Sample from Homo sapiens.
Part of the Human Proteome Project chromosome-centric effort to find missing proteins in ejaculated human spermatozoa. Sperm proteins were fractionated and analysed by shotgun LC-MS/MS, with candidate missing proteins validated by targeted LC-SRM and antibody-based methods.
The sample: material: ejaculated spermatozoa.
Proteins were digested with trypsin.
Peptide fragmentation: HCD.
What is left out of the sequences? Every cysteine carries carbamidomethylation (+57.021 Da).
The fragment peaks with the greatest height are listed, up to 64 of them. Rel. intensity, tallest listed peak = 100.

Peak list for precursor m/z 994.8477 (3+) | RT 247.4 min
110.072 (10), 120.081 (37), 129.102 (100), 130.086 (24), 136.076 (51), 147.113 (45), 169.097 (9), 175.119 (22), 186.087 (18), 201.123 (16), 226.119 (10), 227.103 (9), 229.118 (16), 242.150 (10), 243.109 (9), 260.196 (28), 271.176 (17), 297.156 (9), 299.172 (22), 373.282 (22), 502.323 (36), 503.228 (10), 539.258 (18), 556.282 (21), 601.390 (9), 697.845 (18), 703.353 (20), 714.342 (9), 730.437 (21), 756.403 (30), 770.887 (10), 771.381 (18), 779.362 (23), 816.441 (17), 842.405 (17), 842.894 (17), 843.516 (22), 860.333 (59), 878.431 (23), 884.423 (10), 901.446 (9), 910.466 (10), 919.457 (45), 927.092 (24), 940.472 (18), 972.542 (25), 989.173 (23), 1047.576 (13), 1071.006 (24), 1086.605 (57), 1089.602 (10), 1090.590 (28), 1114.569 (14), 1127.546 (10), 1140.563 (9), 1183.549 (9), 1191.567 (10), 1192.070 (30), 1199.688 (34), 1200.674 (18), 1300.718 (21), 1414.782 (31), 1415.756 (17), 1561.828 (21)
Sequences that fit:
1) KNQNASLYKDCVFNTLNELEVELLK (confidence 99%)
Modified residues: only the fixed ones
Calculated monoisotopic mass: 2981.5168 Da
Mass error: +1.5 ppm
Species: Homo sapiens
Fragment matches:
110.072 10 unknown
120.081 37 immonium F
129.102 100 y1-H2O
130.086 24 y1-NH3
136.076 51 immonium Y
147.113 45 y1
169.097 9 unknown
175.119 22 unknown
186.087 18 int(NA)
201.123 16 int(SL)
226.119 10 b2-NH3
227.103 9 unknown
229.118 16 int(EV)
242.150 10 unknown
243.109 9 int(NQ)
260.196 28 y2
271.176 17 unknown
297.156 9 unknown
299.172 22 unknown
373.282 22 y3
502.323 36 y4
503.228 10 int(KDCV)
539.258 18 b5-NH3
556.282 21 b5
601.390 9 y5
697.845 18 unknown
703.353 20 unknown
714.342 9 unknown
730.437 21 y6
756.403 30 b7
770.887 10 unknown
771.381 18 unknown
779.362 23 unknown
816.441 17 unknown
842.405 17 unknown
842.894 17 unknown
843.516 22 y7
860.333 59 unknown
878.431 23 unknown
884.423 10 unknown
901.446 9 b8-H2O
910.466 10 unknown
919.457 45 b8
927.092 24 unknown
940.472 18 b16-NH3++
972.542 25 y8
989.173 23 prec-NH3+++
1047.576 13 b9
1071.006 24 unknown
1086.605 57 y9
1089.602 10 unknown
1090.590 28 unknown
1114.569 14 unknown
1127.546 10 unknown
1140.563 9 unknown
1183.549 9 unknown
1191.567 10 b20++
1192.070 30 unknown
1199.688 34 y10
1200.674 18 unknown
1300.718 21 y11
1414.782 31 y12
1415.756 17 unknown
1561.828 21 y13